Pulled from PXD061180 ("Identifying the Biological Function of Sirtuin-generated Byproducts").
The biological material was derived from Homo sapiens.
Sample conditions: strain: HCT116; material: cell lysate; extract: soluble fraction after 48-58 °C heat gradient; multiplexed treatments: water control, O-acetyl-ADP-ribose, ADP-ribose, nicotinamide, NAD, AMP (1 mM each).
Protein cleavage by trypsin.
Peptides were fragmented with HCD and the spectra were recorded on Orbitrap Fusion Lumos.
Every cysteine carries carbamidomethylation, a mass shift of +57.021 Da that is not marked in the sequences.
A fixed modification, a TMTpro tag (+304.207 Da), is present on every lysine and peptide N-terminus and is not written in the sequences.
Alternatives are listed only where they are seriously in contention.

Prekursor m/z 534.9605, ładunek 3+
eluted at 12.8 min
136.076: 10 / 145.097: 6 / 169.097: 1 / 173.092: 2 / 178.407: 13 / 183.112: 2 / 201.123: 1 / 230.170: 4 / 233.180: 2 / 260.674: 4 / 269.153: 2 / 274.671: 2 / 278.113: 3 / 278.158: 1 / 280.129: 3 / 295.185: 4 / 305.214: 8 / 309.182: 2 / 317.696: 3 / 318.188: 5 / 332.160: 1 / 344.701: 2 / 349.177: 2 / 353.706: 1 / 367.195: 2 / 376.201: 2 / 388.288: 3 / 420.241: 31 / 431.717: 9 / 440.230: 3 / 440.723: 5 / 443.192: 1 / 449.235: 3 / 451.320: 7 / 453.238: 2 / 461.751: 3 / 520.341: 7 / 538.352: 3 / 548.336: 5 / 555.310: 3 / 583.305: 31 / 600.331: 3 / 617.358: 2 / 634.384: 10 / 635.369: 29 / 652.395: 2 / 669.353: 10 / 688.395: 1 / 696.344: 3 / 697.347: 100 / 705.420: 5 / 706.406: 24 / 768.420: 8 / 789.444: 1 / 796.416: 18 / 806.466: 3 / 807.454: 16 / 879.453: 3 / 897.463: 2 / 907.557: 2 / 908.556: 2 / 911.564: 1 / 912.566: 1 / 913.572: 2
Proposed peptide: DYNVTAN[Ammonia-loss]SK
Probability correct: 0.75
Observed mass: 1601.860 Da
Peak annotations:
ion	m/z
immonium Y	136.076
int(TA-CO)	145.097
int(TA)	173.092
int(VT-H2O)	183.112
int(VT)	201.123
y2-H2O++	260.674
int(YN)	278.113
intact tag	305.214
y3-H2O++	309.182
y3++	318.188
y4-H2O++	344.701
y4++	353.706
b1	420.241
y1	451.320
y2-H2O	520.341
y2	538.352
a2	555.310
b2	583.305
y3-H2O	617.358
y3	635.369
a3	669.353
y4-H2O	688.395
b3	697.347
y4	706.406
a4	768.420
y5-H2O	789.444
b4	796.416
y5	807.454
b5-H2O	879.453
b5	897.463